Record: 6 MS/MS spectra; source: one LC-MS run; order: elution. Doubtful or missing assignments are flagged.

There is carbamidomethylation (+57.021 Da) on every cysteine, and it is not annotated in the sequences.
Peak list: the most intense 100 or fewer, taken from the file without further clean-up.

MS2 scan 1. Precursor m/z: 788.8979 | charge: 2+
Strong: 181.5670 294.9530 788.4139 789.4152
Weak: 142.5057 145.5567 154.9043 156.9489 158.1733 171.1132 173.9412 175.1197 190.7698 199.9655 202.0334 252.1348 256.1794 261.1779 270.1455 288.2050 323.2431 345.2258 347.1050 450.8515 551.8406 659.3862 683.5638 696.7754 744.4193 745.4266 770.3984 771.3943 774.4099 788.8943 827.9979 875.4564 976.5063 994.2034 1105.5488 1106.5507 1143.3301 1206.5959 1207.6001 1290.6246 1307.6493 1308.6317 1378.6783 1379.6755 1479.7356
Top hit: PTATTETTDATAAAVR
Reliability: high
Close rivals: none found
Error: +4.6 ppm
Labelled peaks: 171.1132 (a2); 175.1197 (y1); 252.1348 (b3-H2O); 256.1794 (y2-H2O); 270.1455 (b3); 345.2258 (y3); 659.3862 (y7); 774.4099 (y8); 788.8943 (precursor²⁺); 875.4564 (y9); 976.5063 (y10); 1105.5488 (y11); 1106.5507 (y11 13C); 1206.5959 (y12); 1207.6001 (y12 13C); 1290.6246 (y13-NH3); 1307.6493 (y13); 1378.6783 (y14); 1379.6755 (y14 13C); 1479.7356 (y15)

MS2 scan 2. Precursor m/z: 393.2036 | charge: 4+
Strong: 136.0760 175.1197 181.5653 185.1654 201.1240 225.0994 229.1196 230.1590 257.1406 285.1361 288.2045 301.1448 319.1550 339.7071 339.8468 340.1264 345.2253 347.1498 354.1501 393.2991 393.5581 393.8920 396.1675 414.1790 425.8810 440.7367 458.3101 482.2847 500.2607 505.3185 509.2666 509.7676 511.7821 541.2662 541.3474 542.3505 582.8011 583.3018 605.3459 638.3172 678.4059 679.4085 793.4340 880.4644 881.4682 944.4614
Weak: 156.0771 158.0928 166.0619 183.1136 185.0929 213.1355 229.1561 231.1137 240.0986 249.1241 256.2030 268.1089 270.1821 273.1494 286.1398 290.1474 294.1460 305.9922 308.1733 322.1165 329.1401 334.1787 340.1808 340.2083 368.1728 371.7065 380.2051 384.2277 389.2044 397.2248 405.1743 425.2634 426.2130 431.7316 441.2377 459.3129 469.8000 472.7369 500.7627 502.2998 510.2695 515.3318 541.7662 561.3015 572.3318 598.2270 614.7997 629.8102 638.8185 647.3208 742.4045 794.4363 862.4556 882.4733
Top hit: IVEFHSDHM[+15.9949]K[+42.0106]IR
Reliability: high
Close rivals: none found
Error: +5.3 ppm
Labelled peaks: 158.0928 (y1-NH3); 175.1197 (y1); 185.1654 (a2); 288.2045 (y2); 339.7071 (y5-CH4SO²⁺); 371.7065 (y5²⁺); 440.7367 (y7-CH4SO²⁺); 441.2377 (y7-CH4SO²⁺ 13C); 458.3101 (y3); 459.3129 (y3 13C); 472.7369 (y7²⁺); 509.2666 (y8-CH4SO²⁺); 509.7676 (y8-CH4SO²⁺ 13C); 510.2695 (y8-CH4SO²⁺ 13C2); 541.2662 (y8²⁺); 541.3474 (y4-CH4SO); 541.7662 (y8²⁺ 13C); 542.3505 (y4-CH4SO 13C); 582.8011 (y9-CH4SO²⁺); 583.3018 (y9-CH4SO²⁺ 13C); 605.3459 (y4); 614.7997 (y9²⁺); 678.4059 (y5-CH4SO); 679.4085 (y5-CH4SO 13C); 742.4045 (y5); 793.4340 (y6-CH4SO); 794.4363 (y6-CH4SO 13C); 880.4644 (y7-CH4SO); 881.4682 (y7-CH4SO 13C); 882.4733 (y7-CH4SO 13C2); 944.4614 (y7)

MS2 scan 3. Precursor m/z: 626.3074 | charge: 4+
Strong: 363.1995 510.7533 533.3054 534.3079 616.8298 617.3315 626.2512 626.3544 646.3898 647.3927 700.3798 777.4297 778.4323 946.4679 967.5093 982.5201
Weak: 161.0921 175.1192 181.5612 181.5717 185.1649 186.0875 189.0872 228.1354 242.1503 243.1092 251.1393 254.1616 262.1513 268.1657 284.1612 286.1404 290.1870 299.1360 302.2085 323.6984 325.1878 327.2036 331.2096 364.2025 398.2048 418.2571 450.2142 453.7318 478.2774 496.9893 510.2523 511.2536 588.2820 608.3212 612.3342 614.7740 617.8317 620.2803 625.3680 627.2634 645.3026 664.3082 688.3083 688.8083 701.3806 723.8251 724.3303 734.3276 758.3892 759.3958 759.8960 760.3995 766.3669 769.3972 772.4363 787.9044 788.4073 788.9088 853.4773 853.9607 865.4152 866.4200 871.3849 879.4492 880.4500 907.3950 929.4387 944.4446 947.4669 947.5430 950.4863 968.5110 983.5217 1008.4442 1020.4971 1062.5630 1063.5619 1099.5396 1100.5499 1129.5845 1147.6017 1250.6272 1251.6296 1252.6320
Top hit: RPFK[+42.0106]EINQAFEDLHNGDCLR selected as M+1
Reliability: fairly high
Close rivals: none found
Labelled peaks: 175.1192 (y1); 254.1616 (b2); 614.7740 (y10²⁺); 620.2803 (y5); 688.3083 (y11²⁺); 688.8083 (y11²⁺ 13C); 700.3798 (b5); 701.3806 (b5 13C); 723.8251 (y12²⁺); 724.3303 (y12²⁺ 13C); 734.3276 (y6); 871.3849 (y7)

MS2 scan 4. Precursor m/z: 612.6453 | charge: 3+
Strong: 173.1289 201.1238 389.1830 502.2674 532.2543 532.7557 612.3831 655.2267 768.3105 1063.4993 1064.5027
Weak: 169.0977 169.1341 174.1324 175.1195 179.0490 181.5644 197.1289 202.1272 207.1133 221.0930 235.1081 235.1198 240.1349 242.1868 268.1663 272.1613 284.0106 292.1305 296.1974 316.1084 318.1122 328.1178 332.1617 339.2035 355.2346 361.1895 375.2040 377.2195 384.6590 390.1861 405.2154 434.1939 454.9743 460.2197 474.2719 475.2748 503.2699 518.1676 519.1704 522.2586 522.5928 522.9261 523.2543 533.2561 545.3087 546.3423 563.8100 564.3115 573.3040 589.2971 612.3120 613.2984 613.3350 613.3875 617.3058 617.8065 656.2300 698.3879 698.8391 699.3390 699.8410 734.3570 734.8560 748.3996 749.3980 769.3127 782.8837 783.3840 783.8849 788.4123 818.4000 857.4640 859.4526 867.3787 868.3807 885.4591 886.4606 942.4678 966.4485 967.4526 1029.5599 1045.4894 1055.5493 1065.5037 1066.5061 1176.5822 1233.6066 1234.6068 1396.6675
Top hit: SIAPAYGIPVVLHSDHC
Reliability: high
Close rivals: none found
Error: +5.7 ppm
Labelled peaks: 169.0977 (internal-AP); 169.1341 (internal-PV-CO); 173.1289 (a2); 174.1324 (a2 13C); 179.0490 (y1); 197.1289 (internal-PV); 201.1238 (b2); 202.1272 (b2 13C); 207.1133 (internal-AY-CO); 221.0930 (internal-YG); 235.1081 (internal-AY); 240.1349 (internal-APA); 268.1663 (internal-GIP); 272.1613 (b3); 292.1305 (internal-AYG); 296.1974 (internal-PVV); 316.1084 (y2); 328.1178 (y5²⁺); 332.1617 (internal-PAY); 384.6590 (y6²⁺); 389.1830 (internal-PAYG); 390.1861 (internal-PAYG 13C); 405.2154 (internal-AYGI); 434.1939 (y7²⁺); 502.2674 (internal-PAYGI); 503.2699 (internal-PAYGI 13C); 518.1676 (y4); 519.1704 (y4 13C); 522.2586 (y14³⁺); 522.5928 (y14³⁺ 13C); 522.9261 (y14³⁺ 13C2); 523.2543 (y9-H2O²⁺); 532.2543 (y9²⁺); 532.7557 (y9²⁺ 13C); 533.2561 (y9²⁺ 13C2); 546.3423 (internal-PVVLH); 617.3058 (y11²⁺); 617.8065 (y11²⁺ 13C); 655.2267 (y5); 656.2300 (y5 13C); 698.8391 (y12²⁺); 699.3390 (y12²⁺ 13C); 699.8410 (y12²⁺ 13C2); 734.3570 (y13²⁺); 734.8560 (y13²⁺ 13C); 768.3105 (y6); 769.3127 (y6 13C); 782.8837 (y14²⁺); 783.3840 (y14²⁺ 13C); 783.8849 (y14²⁺ 13C2); 818.4000 (y15²⁺); 867.3787 (y7); 868.3807 (y7 13C); 966.4485 (y8); 967.4526 (y8 13C); 1045.4894 (y9-H2O); 1063.4993 (y9); 1064.5027 (y9 13C); 1065.5037 (y9 13C2); 1066.5061 (y9 13C3); 1176.5822 (y10); 1233.6066 (y11); 1234.6068 (y11 13C); 1396.6675 (y12)

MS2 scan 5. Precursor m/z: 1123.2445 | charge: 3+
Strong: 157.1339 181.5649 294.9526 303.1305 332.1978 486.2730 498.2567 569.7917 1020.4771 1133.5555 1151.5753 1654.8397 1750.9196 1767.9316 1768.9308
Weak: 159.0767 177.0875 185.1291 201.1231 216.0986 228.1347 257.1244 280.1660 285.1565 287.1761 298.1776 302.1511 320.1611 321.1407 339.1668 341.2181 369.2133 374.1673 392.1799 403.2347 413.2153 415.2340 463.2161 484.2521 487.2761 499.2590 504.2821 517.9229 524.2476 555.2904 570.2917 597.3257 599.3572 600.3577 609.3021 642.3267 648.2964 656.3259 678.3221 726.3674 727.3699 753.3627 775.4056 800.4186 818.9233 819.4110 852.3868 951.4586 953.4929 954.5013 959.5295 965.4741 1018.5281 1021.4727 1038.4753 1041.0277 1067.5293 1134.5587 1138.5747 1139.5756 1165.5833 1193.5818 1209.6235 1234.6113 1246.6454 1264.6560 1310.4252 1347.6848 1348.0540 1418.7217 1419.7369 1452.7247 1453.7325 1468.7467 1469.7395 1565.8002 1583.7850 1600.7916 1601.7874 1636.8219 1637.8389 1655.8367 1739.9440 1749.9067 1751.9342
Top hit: AIFATIN[+0.9840]NIIHSGDVSIPSLAEVEGK[+42.0106]NAAASGSA
Reliability: low
Close rivals: AIFATINN[+0.9840]IIHSGDVSIPSLAEVEGK[+42.0106]NAAASGSA, low
Labelled peaks (top candidate): 157.1339 (a2); 159.0767 (y2-H2O); 177.0875 (y2); 185.1291 (b2); 216.0986 (y3-H2O); 257.1244 (internal-NAA); 280.1660 (internal-SIP-H2O); 298.1776 (internal-SIP); 302.1511 (internal-FAT-H2O); 303.1305 (y4-H2O); 320.1611 (internal-FAT); 321.1407 (y4); 332.1978 (b3); 341.2181 (internal-NII); 369.2133 (internal-PSLA); 374.1673 (y5-H2O); 392.1799 (y5); 403.2347 (b4); 413.2153 (internal-GK[+42.0106]NA); 463.2161 (y6); 486.2730 (b5-H2O); 487.2761 (b5-H2O 13C); 498.2567 (internal-PSLAE); 499.2590 (internal-PSLAE 13C); 504.2821 (b5); 597.3257 (internal-PSLAEV); 599.3572 (b6-H2O); 600.3577 (b6-H2O 13C); 648.2964 (y8); 726.3674 (b14-NH3²⁺); 775.4056 (b15-H2O²⁺); 818.9233 (b16-H2O²⁺); 819.4110 (b16-NH3²⁺); 959.5295 (b9); 1468.7467 (b14); 1469.7395 (b14 13C); 1600.7916 (y17); 1601.7874 (y17 13C); 1654.8397 (b16); 1655.8367 (b16 13C); 1739.9440 (a17); 1749.9067 (b17-H2O); 1750.9196 (b17-NH3); 1751.9342 (b17-NH3 13C); 1767.9316 (b17); 1768.9308 (b17 13C)

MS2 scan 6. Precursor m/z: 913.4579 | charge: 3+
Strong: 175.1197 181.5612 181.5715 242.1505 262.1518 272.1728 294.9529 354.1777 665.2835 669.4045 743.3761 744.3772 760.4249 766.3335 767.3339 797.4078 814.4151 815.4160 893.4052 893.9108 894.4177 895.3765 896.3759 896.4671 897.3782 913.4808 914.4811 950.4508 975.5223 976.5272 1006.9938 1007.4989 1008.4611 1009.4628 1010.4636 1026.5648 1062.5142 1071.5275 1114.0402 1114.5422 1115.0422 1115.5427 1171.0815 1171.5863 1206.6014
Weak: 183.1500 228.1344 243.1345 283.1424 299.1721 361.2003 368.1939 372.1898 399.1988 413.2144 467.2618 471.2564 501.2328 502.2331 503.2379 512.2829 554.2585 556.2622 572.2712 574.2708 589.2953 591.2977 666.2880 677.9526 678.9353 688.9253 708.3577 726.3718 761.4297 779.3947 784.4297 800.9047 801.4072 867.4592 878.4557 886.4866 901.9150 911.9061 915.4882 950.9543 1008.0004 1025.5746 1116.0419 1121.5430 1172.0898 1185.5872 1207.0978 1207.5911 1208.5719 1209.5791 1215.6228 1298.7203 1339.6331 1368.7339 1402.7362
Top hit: VGGNALSQLLPSLEESLIETSNSDSR and a sodium ion in place of a proton (+21.982 Da), position not fixed by the fragments
Reliability: low
Close rivals: none found
Labelled peaks: 175.1197 (y1); 262.1518 (y2); 399.1988 (b5); 512.2829 (b6); 665.2835 (y6); 666.2880 (y6 13C); 766.3335 (y7); 767.3339 (y7 13C); 893.4052 (y16²⁺); 893.9108 (y16²⁺ 13C); 894.4177 (y16²⁺ 13C2); 895.3765 (y8); 896.3759 (y8 13C); 897.3782 (y8 13C2); 1008.4611 (y9); 1009.4628 (y9 13C); 1010.4636 (y9 13C2); 1114.0402 (y20²⁺); 1121.5430 (y10); 1208.5719 (y11); 1209.5791 (y11 13C)

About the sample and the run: Derived from Saccharomyces cerevisiae. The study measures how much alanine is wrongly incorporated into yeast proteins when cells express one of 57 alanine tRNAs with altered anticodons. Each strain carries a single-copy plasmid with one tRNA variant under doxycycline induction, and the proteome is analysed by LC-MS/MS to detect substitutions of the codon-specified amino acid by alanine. Recorded for this sample: material: cells; medium: medium lacking leucine and uracil. Digestion enzyme: trypsin. These are HCD spectra acquired on Orbitrap Eclipse.